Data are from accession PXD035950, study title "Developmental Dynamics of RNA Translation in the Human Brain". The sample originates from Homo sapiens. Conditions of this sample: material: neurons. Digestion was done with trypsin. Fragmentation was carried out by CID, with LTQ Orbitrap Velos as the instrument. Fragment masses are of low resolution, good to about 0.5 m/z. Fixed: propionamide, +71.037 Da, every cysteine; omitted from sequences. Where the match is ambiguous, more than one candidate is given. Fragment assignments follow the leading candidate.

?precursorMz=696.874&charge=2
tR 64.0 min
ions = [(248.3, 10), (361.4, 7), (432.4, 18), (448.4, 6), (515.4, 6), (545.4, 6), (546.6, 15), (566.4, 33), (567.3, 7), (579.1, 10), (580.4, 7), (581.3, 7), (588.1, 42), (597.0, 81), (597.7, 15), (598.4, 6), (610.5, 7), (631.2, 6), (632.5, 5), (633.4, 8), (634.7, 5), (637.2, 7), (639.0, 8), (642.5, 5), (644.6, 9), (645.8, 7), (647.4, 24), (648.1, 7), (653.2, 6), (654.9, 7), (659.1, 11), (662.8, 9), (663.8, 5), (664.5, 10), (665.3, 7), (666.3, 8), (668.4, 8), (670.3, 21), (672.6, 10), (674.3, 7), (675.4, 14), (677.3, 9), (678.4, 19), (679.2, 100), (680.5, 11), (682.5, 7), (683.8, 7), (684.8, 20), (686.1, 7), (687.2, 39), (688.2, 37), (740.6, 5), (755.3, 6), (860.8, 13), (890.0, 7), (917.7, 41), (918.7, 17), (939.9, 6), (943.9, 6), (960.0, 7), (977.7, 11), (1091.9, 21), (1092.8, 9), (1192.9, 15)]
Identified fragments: 248.3 (y2 +TK), 361.4 (y3 +L), 432.4 (y4 +A), 545.4 (y5 +I), 644.6 (y6 +V), 860.8 (y8 +TD), 917.7 (y9 +G), 1091.9 (y10 +C), 546.6 (y10++), 1192.9 (y11 +T), 597.0 (y11++), 647.4 (y12++ +T), 634.7 (b6), 588.1 (y11-H2O++), 515.4 (b5-H2O), 448.4 (a4), 918.7 (y9 M+1), 1092.8 (y10 M+1)
Hits:
#1 VTTCGTDVIALTK: near certain, 99%
Mods: only the fixed ones; Molecular formula: C59H105N15O21S; Monoisotopic mass: 1391.7330 Da; Explained intensity: 37%; Bonds covered: 11 of 12; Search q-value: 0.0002; Species: Homo sapiens; Precursor neutral mass: 1391.733 Da